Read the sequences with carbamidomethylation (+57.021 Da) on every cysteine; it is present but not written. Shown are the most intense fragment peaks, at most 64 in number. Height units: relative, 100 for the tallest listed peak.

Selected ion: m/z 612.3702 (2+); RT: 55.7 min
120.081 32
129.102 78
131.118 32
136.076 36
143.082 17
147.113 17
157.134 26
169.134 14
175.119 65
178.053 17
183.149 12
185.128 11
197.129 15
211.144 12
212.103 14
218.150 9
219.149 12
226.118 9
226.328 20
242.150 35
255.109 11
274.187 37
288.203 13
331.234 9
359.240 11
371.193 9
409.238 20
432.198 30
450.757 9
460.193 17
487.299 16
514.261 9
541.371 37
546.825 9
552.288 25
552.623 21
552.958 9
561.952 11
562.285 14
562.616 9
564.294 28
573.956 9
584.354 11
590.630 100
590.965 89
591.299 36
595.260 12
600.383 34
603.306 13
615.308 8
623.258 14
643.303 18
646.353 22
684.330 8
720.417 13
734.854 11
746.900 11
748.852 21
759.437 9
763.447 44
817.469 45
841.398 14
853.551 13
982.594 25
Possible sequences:
#1 LQEALQPILAK | strong
Modified residues: none
Chemical formula: C56H98N14O16
Mass error: -2.2 ppm
Bond coverage: 6 of 10
Organism: Rattus norvegicus
Neutral mass: 1222.726 Da
Peaks accounted for:
147.113 → y1
218.150 → y2
331.234 → y3
541.371 → y5
853.551 → y8
982.594 → y9
242.150 → b2
371.193 → b3
129.102 → y1-H2O
546.825 → y10-H2O^2+

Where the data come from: Derived from Rattus norvegicus. Visual cortex homogenized in 8 M urea, reduced, alkylated, trypsin digested, C18 cleanup; nanoLC on PepMap Neo C18 with Orbitrap Exploris 480, positive mode, DDA (90 min gradient) and DIA (60 min, variable 8 m/z windows). Conditions of this sample: strain: Brown Norway; material: visual cortex. Protein digestion was performed with trypsin. Instrument | Orbitrap Exploris 480.